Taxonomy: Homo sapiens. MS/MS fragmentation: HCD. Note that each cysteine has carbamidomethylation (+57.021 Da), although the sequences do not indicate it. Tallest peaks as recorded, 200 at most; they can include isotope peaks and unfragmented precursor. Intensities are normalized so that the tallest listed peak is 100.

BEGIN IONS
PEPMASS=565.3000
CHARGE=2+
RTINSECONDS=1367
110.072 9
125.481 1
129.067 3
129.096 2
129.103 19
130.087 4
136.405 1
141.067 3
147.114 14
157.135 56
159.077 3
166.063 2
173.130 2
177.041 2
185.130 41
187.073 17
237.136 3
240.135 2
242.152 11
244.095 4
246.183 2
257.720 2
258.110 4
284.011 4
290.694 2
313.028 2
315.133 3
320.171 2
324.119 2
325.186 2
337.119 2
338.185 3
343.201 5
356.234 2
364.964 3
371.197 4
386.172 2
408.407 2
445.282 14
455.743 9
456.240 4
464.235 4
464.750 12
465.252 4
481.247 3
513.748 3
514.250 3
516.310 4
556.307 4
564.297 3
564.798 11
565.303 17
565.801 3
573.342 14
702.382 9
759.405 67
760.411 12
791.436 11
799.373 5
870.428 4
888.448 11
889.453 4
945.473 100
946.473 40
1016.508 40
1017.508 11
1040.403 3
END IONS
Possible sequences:
- LAGEGEQAQVK, firm, 99%
Modifications: none
Formula: C47H80N14O18
Monoisotopic mass: 1128.5775 Da
Precursor error: +7.0 ppm
Explained intensity: 80%
Source protein: Transcription factor E4F1 (E4F1, Q66K89)
Protein positions: 173-183
Neutral mass: 1128.585 Da
Ions assigned: 129.067 (int AG) | 129.103 (y1-H2O) | 130.087 (y1-NH3) | 147.114 (y1) | 157.135 (a2) | 159.077 (int GE-CO) | 185.130 (b2) | 187.073 (int GE) | 242.152 (b3) | 244.095 (int GEG) | 246.183 (y2) | 258.110 (int EQ) | 315.133 (int GEQ) | 343.201 (a4) | 356.234 (y3-H2O) | 371.197 (b4) | 386.172 (int GEQA) | 445.282 (y4) | 464.235 (y9-H2O^2+) | 565.303 (precursor^2+) | 565.801 (precursor^2+ isotope) | 573.342 (y5) | 702.382 (y6) | 759.405 (y7) | 760.411 (y7 isotope) | 888.448 (y8) | 889.453 (y8 isotope) | 945.473 (y9) | 946.473 (y9 isotope) | 1016.508 (y10) | 1017.508 (y10 isotope)